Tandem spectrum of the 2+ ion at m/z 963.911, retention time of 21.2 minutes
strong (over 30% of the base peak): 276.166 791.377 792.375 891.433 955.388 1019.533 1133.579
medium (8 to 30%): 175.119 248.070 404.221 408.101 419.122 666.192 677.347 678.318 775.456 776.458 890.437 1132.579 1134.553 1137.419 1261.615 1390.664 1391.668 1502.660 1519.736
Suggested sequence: SC(+57.02)C(+57.02)EEQNKVN(+0.98)C(+57.02)LQTR - moderate, 70%; alternatively SC(+57.02)C(+57.02)EEQNKVNC(+57.02)LQ(+0.98)TR - very weak, 25%
Localization is not certain.
From protein: Afamin (AFM, P43652) | Location: 191-205 | Species: Homo sapiens | Measured neutral mass: 1925.807 Da
Peak annotations, taking the likeliest candidate: 792.375: y6; 1133.579: y9; 891.433: y7; 955.388: prec-NH3 2+; 276.166: y2; 1019.533: y8; 408.101: b3; 175.119: y1; 1261.615: y10; 248.070: b2; 419.122: internal C(+57.02)EE; 1519.736: y12; 1391.668: y11 M+1; 666.192: b5; 677.347: y5; 1390.664: y11; 404.221: y3

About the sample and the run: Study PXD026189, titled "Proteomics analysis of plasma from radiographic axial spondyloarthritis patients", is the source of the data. The sample derives from Homo sapiens. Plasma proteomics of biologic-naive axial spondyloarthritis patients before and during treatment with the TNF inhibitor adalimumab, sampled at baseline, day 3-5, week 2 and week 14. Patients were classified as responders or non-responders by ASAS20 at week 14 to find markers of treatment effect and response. Experimental condition: material: depleted plasma; time: baseline; treatment: none (pre-treatment); clinical group: axial spondyloarthritis, non-responder. Digestion: trypsin. Data acquired on Q Exactive HF.